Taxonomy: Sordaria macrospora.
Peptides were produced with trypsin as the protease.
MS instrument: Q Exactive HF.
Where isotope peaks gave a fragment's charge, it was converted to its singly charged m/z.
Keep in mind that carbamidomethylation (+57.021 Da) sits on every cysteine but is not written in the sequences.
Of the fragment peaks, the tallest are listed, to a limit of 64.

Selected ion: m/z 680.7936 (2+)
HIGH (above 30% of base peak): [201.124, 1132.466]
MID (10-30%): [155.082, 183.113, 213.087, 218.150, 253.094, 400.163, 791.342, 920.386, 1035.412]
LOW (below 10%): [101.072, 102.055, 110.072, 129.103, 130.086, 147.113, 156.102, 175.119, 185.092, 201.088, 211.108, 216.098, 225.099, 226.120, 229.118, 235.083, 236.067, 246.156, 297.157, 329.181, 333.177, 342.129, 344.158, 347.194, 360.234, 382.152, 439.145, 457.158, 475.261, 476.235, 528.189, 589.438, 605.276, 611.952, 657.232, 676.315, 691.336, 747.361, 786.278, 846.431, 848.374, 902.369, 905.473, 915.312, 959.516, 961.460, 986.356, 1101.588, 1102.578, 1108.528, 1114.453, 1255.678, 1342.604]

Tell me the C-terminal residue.
Lysine, K.

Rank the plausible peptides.
EVPDEDAEEEAK (high, 99%)

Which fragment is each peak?
102.055: a(1), 129.103: y(1)-H2O, 130.086: y(1)-NH3, 147.113: y(1), 185.092: int. PD-CO, 201.088: int. AE, 201.124: a(2), 211.108: b(2)-H2O, 213.087: int. PD, 218.150: y(2), 229.118: b(2), 329.181: y(3)-H2O, 342.129: int. PDE, 347.194: y(3), 457.158: int. PDED, 476.235: y(4), 605.276: y(5), 657.232: int. PDEDAE, 676.315: y(6), 791.342: y(7), 902.369: y(8)-H2O, 920.386: y(8), 1035.412: y(9), 1114.453: y(10)-H2O, 1132.466: y(10)

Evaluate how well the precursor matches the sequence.
Calculated m/z: 680.7912; error: +3.6 ppm.

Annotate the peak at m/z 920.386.
Identity of m/z 920.386: y(8) - the last 8 residues (EDAEEEAK), charge 1+.

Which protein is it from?
Histidine kinase/HSP90-like ATPase domain-containing protein (SMACR_04445, A0A8S8ZWW4), residues 217 to 228.

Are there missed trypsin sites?
Missed cleavages: none.